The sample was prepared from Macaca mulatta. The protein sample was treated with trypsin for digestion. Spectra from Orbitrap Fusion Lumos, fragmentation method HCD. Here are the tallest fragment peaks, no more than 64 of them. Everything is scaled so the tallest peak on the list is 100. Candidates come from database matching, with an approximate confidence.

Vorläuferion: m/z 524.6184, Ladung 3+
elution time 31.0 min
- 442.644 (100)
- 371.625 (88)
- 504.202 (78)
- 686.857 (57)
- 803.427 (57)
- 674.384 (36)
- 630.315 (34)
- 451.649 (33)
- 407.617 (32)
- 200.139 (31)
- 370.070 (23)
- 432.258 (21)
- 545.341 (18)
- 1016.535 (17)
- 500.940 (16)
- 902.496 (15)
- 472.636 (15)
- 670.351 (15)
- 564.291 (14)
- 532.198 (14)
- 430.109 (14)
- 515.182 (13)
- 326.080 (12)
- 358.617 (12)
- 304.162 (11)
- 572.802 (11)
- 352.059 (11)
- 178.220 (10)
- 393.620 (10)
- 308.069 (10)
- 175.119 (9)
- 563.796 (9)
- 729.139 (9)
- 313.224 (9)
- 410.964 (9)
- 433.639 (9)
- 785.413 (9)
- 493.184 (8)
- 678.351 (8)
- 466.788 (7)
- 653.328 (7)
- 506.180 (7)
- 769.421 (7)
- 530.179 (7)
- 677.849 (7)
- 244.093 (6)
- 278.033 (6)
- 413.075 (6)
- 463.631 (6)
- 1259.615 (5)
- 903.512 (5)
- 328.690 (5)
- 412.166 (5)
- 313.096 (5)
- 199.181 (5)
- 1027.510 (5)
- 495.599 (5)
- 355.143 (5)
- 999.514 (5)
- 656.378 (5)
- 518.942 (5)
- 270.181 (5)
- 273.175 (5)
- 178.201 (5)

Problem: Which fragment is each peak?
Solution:
175.119 → y(1)
304.162 → y(2)
432.258 → y(3)
545.341 → y(4)
273.175 → y(4)^2
674.384 → y(5)
803.427 → y(6)
902.496 → y(7)
1016.535 → y(8)
572.802 → y(9)^2
1259.615 → y(10)
630.315 → y(10)^2
686.857 → y(11)^2
500.940 → y(12)^3
200.139 → b(2)
313.224 → b(3)
670.351 → b(6)
769.421 → b(7)
1027.510 → b(9)
656.378 → y(5)-H2O
328.690 → y(5)-H2O^2
785.413 → y(6)-H2O
999.514 → y(8)-NH3
563.796 → y(9)-H2O^2
564.291 → y(9)-NH3^2
677.849 → y(11)-H2O^2
678.351 → y(11)-NH3^2
653.328 → b(6)-NH3
518.942 → parent-NH3^3
244.093 → int DQ

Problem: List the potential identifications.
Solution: AKIDQNVEELKER [99%]